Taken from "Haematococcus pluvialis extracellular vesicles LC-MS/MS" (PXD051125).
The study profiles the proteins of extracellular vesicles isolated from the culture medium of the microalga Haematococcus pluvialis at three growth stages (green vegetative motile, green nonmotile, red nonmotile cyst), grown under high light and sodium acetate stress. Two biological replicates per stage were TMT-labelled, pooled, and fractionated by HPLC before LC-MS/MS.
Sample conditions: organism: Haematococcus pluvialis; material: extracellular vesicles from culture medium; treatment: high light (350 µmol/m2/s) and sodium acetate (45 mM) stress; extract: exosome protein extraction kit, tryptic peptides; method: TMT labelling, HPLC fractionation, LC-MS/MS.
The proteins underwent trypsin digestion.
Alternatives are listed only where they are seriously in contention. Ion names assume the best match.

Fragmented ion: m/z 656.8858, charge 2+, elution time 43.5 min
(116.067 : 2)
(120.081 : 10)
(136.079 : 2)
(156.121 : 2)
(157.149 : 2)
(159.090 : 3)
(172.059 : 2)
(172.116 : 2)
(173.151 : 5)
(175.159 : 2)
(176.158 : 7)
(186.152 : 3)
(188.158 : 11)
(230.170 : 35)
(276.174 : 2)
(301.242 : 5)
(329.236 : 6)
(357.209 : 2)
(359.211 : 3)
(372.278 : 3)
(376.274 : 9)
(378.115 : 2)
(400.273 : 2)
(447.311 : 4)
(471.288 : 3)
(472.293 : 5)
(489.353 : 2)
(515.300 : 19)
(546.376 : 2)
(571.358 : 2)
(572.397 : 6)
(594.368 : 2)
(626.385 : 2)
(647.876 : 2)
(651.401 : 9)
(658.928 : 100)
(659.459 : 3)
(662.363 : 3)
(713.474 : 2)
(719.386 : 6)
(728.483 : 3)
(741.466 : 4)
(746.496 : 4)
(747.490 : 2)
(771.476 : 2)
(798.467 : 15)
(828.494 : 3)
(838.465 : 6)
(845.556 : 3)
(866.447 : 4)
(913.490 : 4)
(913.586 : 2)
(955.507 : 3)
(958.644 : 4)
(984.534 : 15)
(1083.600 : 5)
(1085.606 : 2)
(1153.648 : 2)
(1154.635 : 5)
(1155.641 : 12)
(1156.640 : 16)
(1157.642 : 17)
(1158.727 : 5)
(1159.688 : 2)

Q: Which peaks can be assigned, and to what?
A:
| m/z | ion |
|---|---|
| 376.274 | y1 +K[+229.1629] |
| 447.311 | y2 +A |
| 651.401 | y4 +GF |
| 798.467 | y5 +F |
| 913.490 | y6 +D |
| 400.273 | b2 +[+229.1629]-LG |
| 515.300 | b3 +D |
| 662.363 | b4 +F |
| 719.386 | b5 +G |
| 866.447 | b6 +F |
| 372.278 | a2 |
| 838.465 | a6 |
| 647.876 | precursor-H2O 2+ |
| 120.081 | immonium F |
| 230.170 | tag ion |

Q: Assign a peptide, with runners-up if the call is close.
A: [+229.1629]-LGDFGFAK[+229.1629]
Estimated probability: 0.99
Other possibilities: -